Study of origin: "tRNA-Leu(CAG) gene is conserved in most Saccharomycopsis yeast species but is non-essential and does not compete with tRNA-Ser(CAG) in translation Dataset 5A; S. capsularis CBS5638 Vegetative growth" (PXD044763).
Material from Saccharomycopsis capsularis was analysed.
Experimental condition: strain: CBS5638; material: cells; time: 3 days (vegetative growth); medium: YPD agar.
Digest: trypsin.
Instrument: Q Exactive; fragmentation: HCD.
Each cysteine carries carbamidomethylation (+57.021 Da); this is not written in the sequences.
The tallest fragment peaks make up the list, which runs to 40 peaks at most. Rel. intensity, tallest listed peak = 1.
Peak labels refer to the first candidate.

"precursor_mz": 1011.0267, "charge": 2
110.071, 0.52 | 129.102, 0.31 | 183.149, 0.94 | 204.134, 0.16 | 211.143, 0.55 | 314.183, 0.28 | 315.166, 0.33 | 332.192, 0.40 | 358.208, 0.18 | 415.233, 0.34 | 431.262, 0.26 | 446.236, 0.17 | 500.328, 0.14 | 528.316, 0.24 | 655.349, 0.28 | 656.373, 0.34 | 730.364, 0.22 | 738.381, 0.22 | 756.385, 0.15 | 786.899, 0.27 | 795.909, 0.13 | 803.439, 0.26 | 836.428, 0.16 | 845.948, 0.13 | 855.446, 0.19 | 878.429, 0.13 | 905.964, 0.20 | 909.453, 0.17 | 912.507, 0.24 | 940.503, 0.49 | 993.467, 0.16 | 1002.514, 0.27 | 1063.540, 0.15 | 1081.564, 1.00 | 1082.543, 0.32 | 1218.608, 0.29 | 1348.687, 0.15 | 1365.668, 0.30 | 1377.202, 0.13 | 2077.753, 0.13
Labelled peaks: 1081.564 is y10 | 183.149 is a2 | 211.143 is b2 | 110.071 is imm H | 940.503 is b8 | 332.192 is y3 | 656.373 is b6 | 415.233 is b4 | 315.166 is y3-17 | 129.102 is y1-18 | 1365.668 is y12 | 1218.608 is y11 | 314.183 is y3-18 | 655.349 is y6 | 1002.514 is prec-17^2 | 786.899 is b14-18^2 | 431.262 is y4 | 803.439 is b7 | 528.316 is b5 | 912.507 is a8 | 738.381 is y7-18 | 905.964 is y16^2 | 358.208 is b3 | 909.453 is b16^2 | 446.236 is int. FGLQ | 836.428 is b15-18^2 | 204.134 is y2 | 1348.687 is b12-18 | 756.385 is y7 | 1063.540 is y10-18 | 795.909 is b14^2
What it could be:
* PIFGLQFHPEVTHSVQGK (prob. 0.99)
Modified residues: none
Calculated monoisotopic mass: 2020.0530 Da
Protein match: GMP synthase [glutamine-hydrolyzing] (DASC09_029500, A0AAV5QM50)
Location: 169-186
Observed mass: 2020.039 Da
Residues whose order the peaks leave open: P1-I2, P9-V11, H13-S14, G17-K18